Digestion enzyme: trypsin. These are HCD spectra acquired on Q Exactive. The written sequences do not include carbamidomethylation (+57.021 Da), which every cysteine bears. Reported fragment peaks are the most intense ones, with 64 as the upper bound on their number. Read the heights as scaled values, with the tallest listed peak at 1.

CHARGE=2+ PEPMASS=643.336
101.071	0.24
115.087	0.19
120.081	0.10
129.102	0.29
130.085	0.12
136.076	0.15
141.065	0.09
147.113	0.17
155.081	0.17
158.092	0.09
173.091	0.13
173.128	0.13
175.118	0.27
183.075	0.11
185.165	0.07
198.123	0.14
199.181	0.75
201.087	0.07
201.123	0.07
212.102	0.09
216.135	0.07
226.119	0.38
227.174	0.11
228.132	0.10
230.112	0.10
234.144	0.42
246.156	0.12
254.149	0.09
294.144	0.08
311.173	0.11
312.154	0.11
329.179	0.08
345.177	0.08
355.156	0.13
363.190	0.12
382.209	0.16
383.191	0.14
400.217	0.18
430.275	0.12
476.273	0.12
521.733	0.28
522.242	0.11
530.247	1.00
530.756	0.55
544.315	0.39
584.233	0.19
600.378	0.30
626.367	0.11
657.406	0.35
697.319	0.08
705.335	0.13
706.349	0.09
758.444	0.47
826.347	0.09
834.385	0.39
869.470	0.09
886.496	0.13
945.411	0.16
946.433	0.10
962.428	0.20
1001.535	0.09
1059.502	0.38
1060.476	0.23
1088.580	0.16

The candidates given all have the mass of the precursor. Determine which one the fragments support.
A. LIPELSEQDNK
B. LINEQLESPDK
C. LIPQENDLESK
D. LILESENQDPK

LIPQENDLESK, choice C. Counting the matched b and y ions gives 5 for A, 4 for B, 10 for C and 4 for D.

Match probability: 99%
Explained peaks: 530.247 [y9++], 199.181 [a2+], 234.144 [y2+], 834.385 [y7+], 1059.502 [y9+], 129.102 [y1-H2O+], 521.733 [y9-NH3++], 101.071 [immonium Q], 962.428 [y8+], 584.233 [internal-PQEND], 147.113 [y1+], 945.411 [y8-NH3+], 705.335 [y6+], 476.273 [y4+], 130.085 [y1-NH3+], 363.190 [y3+], 227.174 [b2+], 345.177 [y3-H2O+], 216.135 [y2-H2O+]